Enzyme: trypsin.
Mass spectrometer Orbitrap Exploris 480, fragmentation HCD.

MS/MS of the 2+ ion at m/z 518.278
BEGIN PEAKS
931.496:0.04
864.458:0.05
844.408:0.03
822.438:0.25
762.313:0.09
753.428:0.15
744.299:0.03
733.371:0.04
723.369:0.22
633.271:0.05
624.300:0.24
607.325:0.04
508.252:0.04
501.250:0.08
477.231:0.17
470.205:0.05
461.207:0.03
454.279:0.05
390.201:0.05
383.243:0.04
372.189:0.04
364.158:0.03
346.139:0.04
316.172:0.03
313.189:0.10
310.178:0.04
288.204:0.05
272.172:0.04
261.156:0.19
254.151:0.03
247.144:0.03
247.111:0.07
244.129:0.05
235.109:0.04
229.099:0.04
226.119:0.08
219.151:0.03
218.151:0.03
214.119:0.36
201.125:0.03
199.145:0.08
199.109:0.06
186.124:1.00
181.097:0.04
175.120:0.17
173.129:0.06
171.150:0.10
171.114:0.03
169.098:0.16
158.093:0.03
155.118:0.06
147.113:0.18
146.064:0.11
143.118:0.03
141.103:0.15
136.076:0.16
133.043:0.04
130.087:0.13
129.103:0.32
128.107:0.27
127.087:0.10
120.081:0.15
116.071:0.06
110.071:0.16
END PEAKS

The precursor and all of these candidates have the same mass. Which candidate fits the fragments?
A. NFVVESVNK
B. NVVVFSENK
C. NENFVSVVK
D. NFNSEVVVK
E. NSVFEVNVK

B (NVVVFSENK). A count of matched b and y ions gives 2 for A, 9 for B, 1 for C, 1 for D and 1 for E.

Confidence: 99%
Peak labels: immonium F at 120.081; y1-H2O at 129.103; y1-NH3 at 130.087; y1 at 147.113; int. VV-CO at 171.150; a2 at 186.124; int. VV at 199.145; b2 at 214.119; int. VF-CO at 219.151; int. FS at 235.109; y2-NH3 at 244.129; int. VF at 247.144; y2 at 261.156; b3 at 313.189; y3-H2O at 372.189; y3 at 390.201; y4 at 477.231; y5 at 624.300; y6 at 723.369; y7 at 822.438